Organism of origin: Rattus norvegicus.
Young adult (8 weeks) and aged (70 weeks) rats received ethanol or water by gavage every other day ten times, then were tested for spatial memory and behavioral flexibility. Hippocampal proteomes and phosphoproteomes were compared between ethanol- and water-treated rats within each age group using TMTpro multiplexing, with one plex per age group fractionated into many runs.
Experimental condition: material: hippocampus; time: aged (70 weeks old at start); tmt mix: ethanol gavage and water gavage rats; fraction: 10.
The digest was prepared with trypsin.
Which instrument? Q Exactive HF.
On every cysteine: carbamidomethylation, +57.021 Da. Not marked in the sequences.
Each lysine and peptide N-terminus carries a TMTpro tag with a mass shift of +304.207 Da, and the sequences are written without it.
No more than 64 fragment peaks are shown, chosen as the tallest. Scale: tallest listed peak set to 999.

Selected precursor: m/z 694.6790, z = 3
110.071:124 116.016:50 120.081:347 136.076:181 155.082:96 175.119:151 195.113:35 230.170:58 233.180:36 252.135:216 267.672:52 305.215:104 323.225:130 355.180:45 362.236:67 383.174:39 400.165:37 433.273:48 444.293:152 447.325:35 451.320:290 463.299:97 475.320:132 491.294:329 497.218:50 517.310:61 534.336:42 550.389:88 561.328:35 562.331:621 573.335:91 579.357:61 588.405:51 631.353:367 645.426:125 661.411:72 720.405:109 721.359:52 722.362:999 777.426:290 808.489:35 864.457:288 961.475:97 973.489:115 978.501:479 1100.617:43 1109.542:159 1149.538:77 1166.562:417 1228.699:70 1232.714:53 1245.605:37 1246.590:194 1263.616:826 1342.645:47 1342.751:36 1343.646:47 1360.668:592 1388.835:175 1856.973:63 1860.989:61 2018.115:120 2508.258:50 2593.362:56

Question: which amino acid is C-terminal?
It is arginine (R).

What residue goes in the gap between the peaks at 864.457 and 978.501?
The step is 114.044; asparagine (N) has residue mass 114.043 and matches it.

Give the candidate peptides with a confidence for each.
1. WACPPGMNSGFELGVR, 99%

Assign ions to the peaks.
y(1)+ 175.119
y(4)+ 444.293
y(5)+ 573.335
y(6)+ 720.405
y(7)+ 777.426
y(8)+ 864.457
y(9)+ 978.501
y(10)+ 1109.542
y(11)+ 1166.562
y(12)+ 1263.616
y(13)+ 1360.668
b(1)+ 491.294
b(2)+ 562.331
b(3)+ 722.362
b(6)+ 973.489
y(9)-NH3+ 961.475
y(11)-NH3+ 1149.538
y(12)-H2O+ 1245.605
y(12)-NH3+ 1246.590
y(13)-H2O+ 1342.645
y(13)-NH3+ 1343.646
a(1)+ 463.299
a(2)+ 534.336
PG internal 155.082
PP internal 195.113
PPG internal 252.135
PPGM internal 383.174
PGMN internal 400.165
PPGMN internal 497.218
F immonium 120.081
intact tag 305.215

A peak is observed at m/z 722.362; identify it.
The ion b(3)+ gives the peak at m/z 722.362; it corresponds to the first 3 residues (WAC), charge 1+.

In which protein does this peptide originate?
protein-tyrosine-phosphatase (Ptprj, A0A0G2JXZ9), residues 756 to 771 (not unique: other genes encoding it, 1).

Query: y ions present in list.
y1, y4, y5, y6, y7, y8, y9, y10, y11, y12 and y13.

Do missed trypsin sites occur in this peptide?
Missed sites: 0.